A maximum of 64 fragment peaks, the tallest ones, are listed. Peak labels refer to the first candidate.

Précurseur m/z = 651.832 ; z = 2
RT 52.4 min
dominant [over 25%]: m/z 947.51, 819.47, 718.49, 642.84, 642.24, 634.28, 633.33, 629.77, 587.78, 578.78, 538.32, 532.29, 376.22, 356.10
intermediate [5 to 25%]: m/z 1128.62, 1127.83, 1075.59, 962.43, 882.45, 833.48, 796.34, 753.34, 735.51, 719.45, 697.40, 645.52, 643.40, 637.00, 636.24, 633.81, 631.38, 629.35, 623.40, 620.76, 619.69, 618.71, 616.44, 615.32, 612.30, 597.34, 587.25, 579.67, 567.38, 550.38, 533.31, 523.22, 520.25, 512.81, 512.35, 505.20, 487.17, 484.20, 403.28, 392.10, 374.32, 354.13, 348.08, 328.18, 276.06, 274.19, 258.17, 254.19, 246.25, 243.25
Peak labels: 274.19 (y2 +VR), 403.28 (y3 +E), 532.29 (y4 +E), 631.38 (y5 +V), 718.49 (y6 +S), 819.47 (y7 +T), 947.51 (y8 +Q), 587.78 (y11^2 +GGL), 623.40 (y12^2 +A), 243.25 (b4), 356.10 (b5 +L), 484.20 (b6 +Q), 1128.62 (b12), 567.38 (b7-H2O), 753.34 (b9-H2O), 882.45 (b10-H2O), 328.18 (a5), 642.84 (parent-H2O^2), 533.31 (y4 isotope), 719.45 (y6 isotope)
Peptide call: GAGGLQTSVEEVR, confident
Modifications: none
Intensity explained: 43%
Protein match: Alpha-glucosidase (AB1Y20_009130, A0AB34K0R0)
Position in protein: 301-313
Taxon: Prymnesium parvum
Residues whose order the peaks leave open: none

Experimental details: In terms of species, the sample is from Prymnesium parvum. Protease for the digest: trypsin. Instrument used: Orbitrap Fusion. Fragmentation used: CID. Fragments were measured at unit resolution, so match them within 0.5 m/z.